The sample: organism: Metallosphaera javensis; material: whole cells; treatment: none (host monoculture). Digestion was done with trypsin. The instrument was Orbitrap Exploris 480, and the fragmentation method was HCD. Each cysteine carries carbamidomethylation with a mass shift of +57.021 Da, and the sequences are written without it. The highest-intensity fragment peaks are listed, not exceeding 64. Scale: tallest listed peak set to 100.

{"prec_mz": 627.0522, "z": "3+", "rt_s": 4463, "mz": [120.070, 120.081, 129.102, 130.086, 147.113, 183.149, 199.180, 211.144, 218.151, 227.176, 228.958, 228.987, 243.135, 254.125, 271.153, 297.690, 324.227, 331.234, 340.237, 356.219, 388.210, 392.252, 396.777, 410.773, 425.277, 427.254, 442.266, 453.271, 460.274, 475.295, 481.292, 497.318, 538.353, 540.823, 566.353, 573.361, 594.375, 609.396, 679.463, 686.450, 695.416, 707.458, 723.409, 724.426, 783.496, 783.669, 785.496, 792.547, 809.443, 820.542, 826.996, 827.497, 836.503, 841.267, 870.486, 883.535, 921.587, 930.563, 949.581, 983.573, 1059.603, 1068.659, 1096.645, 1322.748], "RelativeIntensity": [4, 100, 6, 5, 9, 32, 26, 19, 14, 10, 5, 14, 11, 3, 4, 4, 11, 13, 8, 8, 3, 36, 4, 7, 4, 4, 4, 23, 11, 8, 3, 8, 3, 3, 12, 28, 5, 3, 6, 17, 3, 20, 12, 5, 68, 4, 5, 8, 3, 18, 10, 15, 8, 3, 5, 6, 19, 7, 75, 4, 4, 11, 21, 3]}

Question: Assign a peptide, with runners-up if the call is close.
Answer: LLNRPLLEFPILELAK
Est. probability: 99%

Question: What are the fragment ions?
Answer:
120.081  immonium F
129.102  y1-H2O
130.086  y1-NH3
147.113  y1
183.149  internal PL-CO
199.180  a2
211.144  internal PL
218.151  y2
227.176  b2
243.135  internal LE
271.153  internal NR
297.690  b5++
324.227  internal PLL
331.234  y3
356.219  internal LLE
392.252  y7++
410.773  b7++
427.254  internal LELA
442.266  y4-H2O
453.271  internal PLLE
460.274  y4
475.295  b8++
481.292  internal LNRP
497.318  b4
566.353  internal PILEL
573.361  y5
594.375  b5
679.463  a6
686.450  y6
707.458  b6
783.496  y7
792.547  a7
820.542  b7
826.996  y14++
827.497  y14++ M+1
883.535  y15++
921.587  a8
930.563  y8
949.581  b8
1059.603  y9
1068.659  a9
1096.645  b9

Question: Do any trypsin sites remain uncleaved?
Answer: No missed cleavages.

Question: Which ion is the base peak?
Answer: m/z 120.081 corresponds to immonium F, i.e. the immonium ion of phenylalanine.